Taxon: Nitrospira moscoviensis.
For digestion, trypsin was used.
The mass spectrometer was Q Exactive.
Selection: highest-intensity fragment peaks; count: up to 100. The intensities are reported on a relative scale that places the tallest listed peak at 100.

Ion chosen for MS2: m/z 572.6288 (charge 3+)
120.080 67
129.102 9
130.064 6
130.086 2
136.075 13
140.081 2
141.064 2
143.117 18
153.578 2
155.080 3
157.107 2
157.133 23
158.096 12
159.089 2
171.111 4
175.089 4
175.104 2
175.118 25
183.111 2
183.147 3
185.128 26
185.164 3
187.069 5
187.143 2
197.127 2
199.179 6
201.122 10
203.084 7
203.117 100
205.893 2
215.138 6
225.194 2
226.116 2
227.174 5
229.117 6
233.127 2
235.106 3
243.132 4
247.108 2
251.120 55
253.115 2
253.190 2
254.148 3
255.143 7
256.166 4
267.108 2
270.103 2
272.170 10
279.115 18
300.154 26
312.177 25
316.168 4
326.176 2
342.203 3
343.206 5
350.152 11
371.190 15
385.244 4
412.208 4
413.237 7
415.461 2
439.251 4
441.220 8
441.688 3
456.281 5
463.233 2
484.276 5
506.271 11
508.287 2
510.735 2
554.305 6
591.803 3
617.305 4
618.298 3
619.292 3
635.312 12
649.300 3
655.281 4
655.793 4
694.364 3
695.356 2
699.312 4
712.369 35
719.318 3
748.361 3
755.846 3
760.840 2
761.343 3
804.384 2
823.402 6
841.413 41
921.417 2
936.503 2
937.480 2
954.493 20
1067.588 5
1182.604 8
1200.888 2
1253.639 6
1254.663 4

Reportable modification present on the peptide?
No modifications to list.

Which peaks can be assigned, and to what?
175.118 y1, 312.177 y2, 441.220 y3, 554.305 y4, 712.369 y6, 841.413 y7, 954.493 y8, 1067.588 y9, 1182.604 y10, 591.803 y10++, 1253.639 y11, 279.115 b2, 350.152 b3, 463.233 b4, 649.300 b6, 157.107 y1-H2O, 694.364 y6-H2O, 823.402 y7-H2O, 412.208 y7-H2O++, 937.480 y8-NH3, 251.120 a2, 157.133 internal AL-CO, 175.089 internal MA-CO, 185.128 internal AL, 187.069 internal AD, 187.143 internal TL-CO, 197.127 internal TL-H2O, 199.179 internal LL-CO, 201.122 internal DL-CO, 203.084 internal MA, 215.138 internal TL, 227.174 internal LL, 229.117 internal DL, 243.132 internal LE, 256.166 internal ALA, 267.108 internal EH, 300.154 internal LAD, 316.168 internal MAL, 342.203 internal DLL, 371.190 internal ALAD, 413.237 internal LADL, 120.080 imm. F

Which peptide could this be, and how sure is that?
FMALADLLEGTLEHR [secure, 99%]

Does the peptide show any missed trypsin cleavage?
There are none.

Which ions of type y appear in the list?
y1, y2, y3, y4, y6, y7, y8, y9, y10 and y11.

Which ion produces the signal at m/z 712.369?
At m/z 712.369: y6, corresponding to the last 6 residues (GTLEHR), charge 1+.

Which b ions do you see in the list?
b2, b3, b4 and b6.